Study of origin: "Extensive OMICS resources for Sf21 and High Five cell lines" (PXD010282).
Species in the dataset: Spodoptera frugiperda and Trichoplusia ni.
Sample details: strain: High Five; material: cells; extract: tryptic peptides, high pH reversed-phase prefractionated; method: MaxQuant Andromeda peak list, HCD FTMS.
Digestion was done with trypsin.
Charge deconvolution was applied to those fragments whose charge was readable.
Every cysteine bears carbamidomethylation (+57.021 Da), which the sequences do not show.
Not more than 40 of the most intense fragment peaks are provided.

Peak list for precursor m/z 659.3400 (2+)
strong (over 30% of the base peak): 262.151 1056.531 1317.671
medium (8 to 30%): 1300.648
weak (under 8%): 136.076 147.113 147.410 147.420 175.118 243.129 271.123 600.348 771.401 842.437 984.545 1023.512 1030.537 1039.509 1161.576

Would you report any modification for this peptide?
No, nothing to report.

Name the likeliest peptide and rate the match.
RMPSWLAVDSR
Reliability: 99%

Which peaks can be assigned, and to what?
175.118 → y1
262.151 → y2
271.123 → b2-NH3
771.401 → b6
842.437 → b7
1030.537 → y9
1039.509 → b9-NH3
1056.531 → b9
1161.576 → y10
1317.671 → parent

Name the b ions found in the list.
b6, b7 and b9.

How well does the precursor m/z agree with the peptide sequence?
A theoretical m/z of 659.3402 puts the error at -0.4 ppm.

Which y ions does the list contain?
y1, y2, y9 and y10.

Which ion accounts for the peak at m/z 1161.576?
The ion y10 accounts for m/z 1161.576: the last 10 residues (MPSWLAVDSR), charge 1+.